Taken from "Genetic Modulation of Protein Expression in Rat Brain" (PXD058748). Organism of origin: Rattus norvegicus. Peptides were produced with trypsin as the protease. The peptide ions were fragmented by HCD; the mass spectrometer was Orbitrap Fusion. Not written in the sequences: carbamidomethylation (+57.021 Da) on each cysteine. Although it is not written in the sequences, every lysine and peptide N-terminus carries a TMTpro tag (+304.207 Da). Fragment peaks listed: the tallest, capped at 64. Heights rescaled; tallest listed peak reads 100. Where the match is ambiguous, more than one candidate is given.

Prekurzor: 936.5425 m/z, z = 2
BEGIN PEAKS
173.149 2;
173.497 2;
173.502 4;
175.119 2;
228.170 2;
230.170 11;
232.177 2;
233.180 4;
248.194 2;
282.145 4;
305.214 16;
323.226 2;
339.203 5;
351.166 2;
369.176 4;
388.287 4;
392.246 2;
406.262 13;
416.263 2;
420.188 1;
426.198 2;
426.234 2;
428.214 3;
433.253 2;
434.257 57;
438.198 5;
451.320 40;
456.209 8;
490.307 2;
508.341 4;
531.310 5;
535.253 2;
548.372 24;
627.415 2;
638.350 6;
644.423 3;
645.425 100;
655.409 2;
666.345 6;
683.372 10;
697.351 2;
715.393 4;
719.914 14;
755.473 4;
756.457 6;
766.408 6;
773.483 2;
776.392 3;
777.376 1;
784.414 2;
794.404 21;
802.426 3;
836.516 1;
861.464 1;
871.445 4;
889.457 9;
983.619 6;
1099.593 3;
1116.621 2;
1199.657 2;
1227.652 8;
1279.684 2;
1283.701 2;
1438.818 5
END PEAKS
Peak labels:
451.320	y(1)
548.372	y(2)
645.425	y(3)
773.483	y(4)
983.619	y(6)
1438.818	y(11)
719.914	y(11)²⁺
434.257	b(1)
531.310	b(2)
715.393	b(4)
802.426	b(5)
889.457	b(6)
1099.593	b(8)
1227.652	b(9)
627.415	y(3)-H2O
755.473	y(4)-H2O
756.457	y(4)-NH3
784.414	b(5)-H2O
871.445	b(6)-H2O
406.262	a(1)
861.464	a(6)
1199.657	a(9)
282.145	internal-PPS
339.203	internal-PLQ
369.176	internal-PPSS
426.234	internal-SPLQ
456.209	internal-PPSSS
305.214	tag ion
Interpretation: EPPSSSPLQPPK 0.99
Matched intensity: 73%
Backbone bonds with an ion: 9 of 11
From protein: La ribonucleoprotein 4B (Larp4b, A0A8I6AUI4)
Residues: 1634-1645
Measured neutral mass: 1871.070 Da
Residues whose order the peaks leave open: P3-S4, P7-L8